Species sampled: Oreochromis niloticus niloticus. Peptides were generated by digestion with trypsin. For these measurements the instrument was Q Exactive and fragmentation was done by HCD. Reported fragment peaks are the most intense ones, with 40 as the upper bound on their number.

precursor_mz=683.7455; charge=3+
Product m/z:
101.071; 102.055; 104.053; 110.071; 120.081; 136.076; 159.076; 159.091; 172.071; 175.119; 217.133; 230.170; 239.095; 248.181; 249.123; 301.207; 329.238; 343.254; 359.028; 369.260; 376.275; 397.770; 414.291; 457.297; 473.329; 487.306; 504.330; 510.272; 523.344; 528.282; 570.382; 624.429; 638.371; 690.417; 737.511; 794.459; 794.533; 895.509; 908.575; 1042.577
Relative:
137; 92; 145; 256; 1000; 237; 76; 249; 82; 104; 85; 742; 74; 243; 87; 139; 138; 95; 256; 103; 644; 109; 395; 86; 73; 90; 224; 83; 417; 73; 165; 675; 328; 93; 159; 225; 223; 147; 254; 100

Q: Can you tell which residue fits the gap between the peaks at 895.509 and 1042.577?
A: Spacing 147.068 -> phenylalanine (F), residue mass 147.068.

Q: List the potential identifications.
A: (tmt)-ALPLLGNVFTGVDFK(tmt)
Estimated probability: 99%
Close rivals: none

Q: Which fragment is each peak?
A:
120.081	F immonium
159.076	int(TG)
172.071	int(GN)
230.170	whole tag
249.123	int(FT)
301.207	b1
376.275	y1
414.291	b2
523.344	y2
624.429	b4
638.371	y3
737.511	b5
794.459	y5
794.533	b6
895.509	y6
908.575	b7
1042.577	y7